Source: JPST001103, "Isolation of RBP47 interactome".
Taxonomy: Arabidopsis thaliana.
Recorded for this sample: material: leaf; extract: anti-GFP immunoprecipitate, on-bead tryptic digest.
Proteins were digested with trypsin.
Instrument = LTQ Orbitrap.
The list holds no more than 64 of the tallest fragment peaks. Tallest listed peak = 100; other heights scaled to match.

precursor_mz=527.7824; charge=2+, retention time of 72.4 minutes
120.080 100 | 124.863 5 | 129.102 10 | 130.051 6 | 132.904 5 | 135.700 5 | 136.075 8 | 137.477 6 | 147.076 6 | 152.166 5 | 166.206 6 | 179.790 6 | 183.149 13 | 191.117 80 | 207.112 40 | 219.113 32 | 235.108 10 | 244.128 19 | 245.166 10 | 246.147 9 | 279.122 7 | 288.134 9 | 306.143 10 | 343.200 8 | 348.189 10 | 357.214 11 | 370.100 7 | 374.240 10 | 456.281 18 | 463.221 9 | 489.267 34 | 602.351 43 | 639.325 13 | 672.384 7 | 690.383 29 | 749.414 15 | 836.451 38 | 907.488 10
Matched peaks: imm F = 120.080, y1-NH3 = 130.051, y1 = 147.076, a2 = 191.117, internal-SF-CO = 207.112, b2 = 219.113, internal-SF = 235.108, internal-DK = 244.128, y2 = 246.147, b3-H2O = 288.134, b3 = 306.143, internal-DKV = 343.200, internal-SFI = 348.189, y3-NH3 = 357.214, y3 = 374.240, internal-IDKV = 456.281, internal-SFID = 463.221, y4 = 489.267, y5 = 602.351, y6 = 749.414, y7 = 836.451, y8 = 907.488
Proposed sequence: FASFIDKVQ
Match confidence: 99%
Other contenders: nothing close
Mass error: +0.7 ppm
Intensity explained: 79%
Cleavages seen: 8 of 8
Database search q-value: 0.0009
Measured neutral mass: 1053.550 Da
Stretches of unproven order: none